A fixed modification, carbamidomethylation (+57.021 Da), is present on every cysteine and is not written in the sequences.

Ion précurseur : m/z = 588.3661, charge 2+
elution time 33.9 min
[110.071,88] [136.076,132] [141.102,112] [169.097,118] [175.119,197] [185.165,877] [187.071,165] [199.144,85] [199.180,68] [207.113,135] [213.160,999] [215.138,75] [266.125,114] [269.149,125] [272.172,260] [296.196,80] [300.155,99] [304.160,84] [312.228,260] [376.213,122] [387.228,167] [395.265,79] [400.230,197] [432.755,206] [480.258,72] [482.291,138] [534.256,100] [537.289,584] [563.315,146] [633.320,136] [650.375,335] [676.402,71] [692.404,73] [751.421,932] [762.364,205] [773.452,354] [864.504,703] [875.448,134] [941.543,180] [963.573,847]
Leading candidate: IVVLTIHQPR
Certainty: high, 99%
Other contenders: n/a
PTMs: none | Neutral mass: 1174.718 Da | Order not fixed by the main ion series: I1-V2
Assignments: {"b2": 213.160, "y6": 751.421, "a2": 185.165, "y8": 963.573, "y7": 864.504, "y4": 537.289, "y5": 650.375, "y2": 272.172, "b3": 312.228, "y7^2": 432.755, "y3": 400.230, "y1": 175.119, "y8^2": 482.291, "y6^2": 376.213, "internal HQ": 266.125, "imm. H": 110.071, "internal VV": 199.144, "internal LT": 215.138, "internal TIHQ": 480.258}

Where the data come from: Conditions of this sample: run type: standard. Fragmentation = HCD. The sample consists of synthetic peptides.